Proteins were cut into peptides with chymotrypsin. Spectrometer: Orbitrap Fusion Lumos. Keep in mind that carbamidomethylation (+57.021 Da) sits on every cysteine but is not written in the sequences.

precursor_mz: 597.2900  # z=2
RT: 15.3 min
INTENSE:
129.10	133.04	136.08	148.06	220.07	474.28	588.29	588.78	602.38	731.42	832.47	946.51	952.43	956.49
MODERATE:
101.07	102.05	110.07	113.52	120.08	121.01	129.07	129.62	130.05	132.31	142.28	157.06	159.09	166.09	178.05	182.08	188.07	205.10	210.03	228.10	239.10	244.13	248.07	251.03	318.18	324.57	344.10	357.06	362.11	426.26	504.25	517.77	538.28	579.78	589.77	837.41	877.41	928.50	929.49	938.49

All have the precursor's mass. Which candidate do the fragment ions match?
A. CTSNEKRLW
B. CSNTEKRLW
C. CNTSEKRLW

Best fit: B

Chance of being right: 0.99
Assignments: 102.05 (imm(E)), 133.04 (a1), 159.09 (imm(W)), 205.10 (y1), 220.07 (a2), 248.07 (b2), 318.18 (y2), 344.10 (b3-H2O), 362.11 (b3), 474.28 (y3), 588.29 (parent-H2O^2+), 588.78 (parent-NH3^2+), 602.38 (y4), 731.42 (y5), 832.47 (y6), 928.50 (y7-H2O), 929.49 (y7-NH3), 946.51 (y7)